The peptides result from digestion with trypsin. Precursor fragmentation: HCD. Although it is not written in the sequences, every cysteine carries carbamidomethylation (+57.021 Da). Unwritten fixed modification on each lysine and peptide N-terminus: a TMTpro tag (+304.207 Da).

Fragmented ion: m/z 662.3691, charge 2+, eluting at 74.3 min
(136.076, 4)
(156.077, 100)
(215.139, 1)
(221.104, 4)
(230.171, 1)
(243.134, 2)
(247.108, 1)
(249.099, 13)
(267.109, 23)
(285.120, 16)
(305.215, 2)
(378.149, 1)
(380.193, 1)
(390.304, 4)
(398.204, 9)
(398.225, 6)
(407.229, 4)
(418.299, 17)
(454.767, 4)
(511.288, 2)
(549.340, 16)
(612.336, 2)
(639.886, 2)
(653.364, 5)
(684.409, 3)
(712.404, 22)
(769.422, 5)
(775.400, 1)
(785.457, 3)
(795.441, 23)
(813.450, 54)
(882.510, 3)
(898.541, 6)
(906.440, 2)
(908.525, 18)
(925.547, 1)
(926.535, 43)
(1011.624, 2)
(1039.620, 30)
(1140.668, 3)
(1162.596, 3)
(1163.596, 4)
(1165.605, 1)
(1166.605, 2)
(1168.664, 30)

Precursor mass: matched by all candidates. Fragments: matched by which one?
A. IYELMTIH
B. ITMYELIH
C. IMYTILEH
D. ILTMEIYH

IMYTILEH, choice C. Number of matched b and y ions: 4 for A, 6 for B, 14 for C and 4 for D.

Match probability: 99%
Matched peaks: y1 156.077 | y2 285.120 | y3 398.204 | y4 511.288 | y5 612.336 | y6 775.400 | y7 906.440 | b1 418.299 | b2 549.340 | b3 712.404 | b4 813.450 | b5 926.535 | b6 1039.620 | b7 1168.664 | y2-H2O 267.109 | y3-H2O 380.193 | b4-H2O 795.441 | b5-H2O 908.525 | a1 390.304 | a3 684.409 | a4 785.457 | a5 898.541 | a6 1011.624 | a7 1140.668 | precursor-H2O(2+) 653.364 | internal TI 215.139 | internal LE 243.134 | imm. Y 136.076 | intact tag 305.215